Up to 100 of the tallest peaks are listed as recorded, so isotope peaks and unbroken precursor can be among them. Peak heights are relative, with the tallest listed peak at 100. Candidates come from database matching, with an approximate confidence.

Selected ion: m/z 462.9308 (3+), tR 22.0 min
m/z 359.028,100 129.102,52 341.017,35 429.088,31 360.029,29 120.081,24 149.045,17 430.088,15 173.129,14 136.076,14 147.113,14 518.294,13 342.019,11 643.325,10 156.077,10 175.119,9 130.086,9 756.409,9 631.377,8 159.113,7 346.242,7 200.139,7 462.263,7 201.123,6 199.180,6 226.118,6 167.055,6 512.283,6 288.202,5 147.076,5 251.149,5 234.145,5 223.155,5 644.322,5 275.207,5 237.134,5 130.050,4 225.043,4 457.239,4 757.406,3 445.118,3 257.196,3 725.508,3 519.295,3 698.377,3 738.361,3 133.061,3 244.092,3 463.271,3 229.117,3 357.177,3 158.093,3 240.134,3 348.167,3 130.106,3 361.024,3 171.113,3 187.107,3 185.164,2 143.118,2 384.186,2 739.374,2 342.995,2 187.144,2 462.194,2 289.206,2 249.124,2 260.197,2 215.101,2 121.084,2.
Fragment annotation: 147.11 -> y1, 275.21 -> y2, 346.24 -> y3, 518.29 -> y5, 631.38 -> y6, 512.28 -> b5, 643.33 -> b6, 756.41 -> b7, 129.10 -> y1-H2O, 130.09 -> y1-NH3, 257.20 -> y2-H2O, 739.37 -> b7-NH3, 130.11 -> y1-H2O 13C, 519.30 -> y5 13C, 757.41 -> b7 13C
Putative IDs:
#1 KPNTAMLLGDAKK 0.99
Formula: C60H107N17O18S
Theoretical neutral mass: 1385.7701 Da
Error: +0.4 ppm
Intensity explained: 24%
Bonds covered: 7 of 12
Protein match: NAD(P) transhydrogenase, mitochondrial (Nnt, Q61941)
Species: Mus musculus
Neutral mass: 1385.771 Da
Cleavage: one end was not made by the enzyme
Residues the ladder does not order: K1-A5, G9-D10

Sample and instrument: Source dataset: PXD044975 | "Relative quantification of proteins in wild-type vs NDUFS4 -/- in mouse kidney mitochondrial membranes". In terms of species, the sample is from Mus musculus. The sample: material: kidney mitochondrial membranes; genotype: Ndufs4 knockout (-/-); health: Leigh syndrome model; time: age 4-5 weeks. The protease used was trypsin. Instrument = Q Exactive HF; fragmentation = HCD.